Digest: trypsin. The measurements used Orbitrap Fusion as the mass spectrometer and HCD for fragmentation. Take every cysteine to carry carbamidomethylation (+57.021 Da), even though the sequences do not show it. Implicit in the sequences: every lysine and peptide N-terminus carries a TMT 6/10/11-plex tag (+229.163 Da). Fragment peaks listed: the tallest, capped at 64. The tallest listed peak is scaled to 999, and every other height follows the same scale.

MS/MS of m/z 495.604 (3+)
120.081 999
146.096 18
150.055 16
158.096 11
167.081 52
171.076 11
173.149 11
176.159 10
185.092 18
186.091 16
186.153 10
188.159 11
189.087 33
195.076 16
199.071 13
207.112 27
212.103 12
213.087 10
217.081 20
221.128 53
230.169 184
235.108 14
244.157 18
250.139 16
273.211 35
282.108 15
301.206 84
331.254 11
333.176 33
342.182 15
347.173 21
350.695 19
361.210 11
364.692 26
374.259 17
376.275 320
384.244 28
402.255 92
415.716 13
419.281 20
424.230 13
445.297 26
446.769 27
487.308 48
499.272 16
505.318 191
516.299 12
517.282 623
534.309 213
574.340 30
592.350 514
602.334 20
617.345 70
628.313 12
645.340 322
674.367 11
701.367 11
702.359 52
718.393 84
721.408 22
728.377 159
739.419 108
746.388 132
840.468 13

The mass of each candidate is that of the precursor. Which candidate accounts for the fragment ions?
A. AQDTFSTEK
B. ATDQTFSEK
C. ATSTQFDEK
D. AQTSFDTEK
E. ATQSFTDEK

It's B: ATDQTFSEK. Match counts for b and y ions: 5 for A, 10 for B, 5 for C, 4 for D and 5 for E.

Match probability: 99%
Marked peaks: 120.081 -> F immonium | 189.087 -> int TD-CO | 199.071 -> int TD-H2O | 207.112 -> int FS-CO | 217.081 -> int TD | 230.169 -> whole tag | 235.108 -> int FS | 244.157 -> y2-H2O^2 | 273.211 -> a1 | 301.206 -> b1 | 361.210 -> y4-H2O^2 | 374.259 -> a2 | 376.275 -> y1 | 384.244 -> b2-H2O | 402.255 -> b2 | 487.308 -> y2-H2O | 499.272 -> b3-H2O | 505.318 -> y2 | 517.282 -> b3 | 574.340 -> y3-H2O | 592.350 -> y3 | 617.345 -> a4 | 628.313 -> b4-NH3 | 645.340 -> b4 | 718.393 -> a5 | 721.408 -> y4-H2O | 728.377 -> b5-H2O | 739.419 -> y4 | 746.388 -> b5 | 840.468 -> y5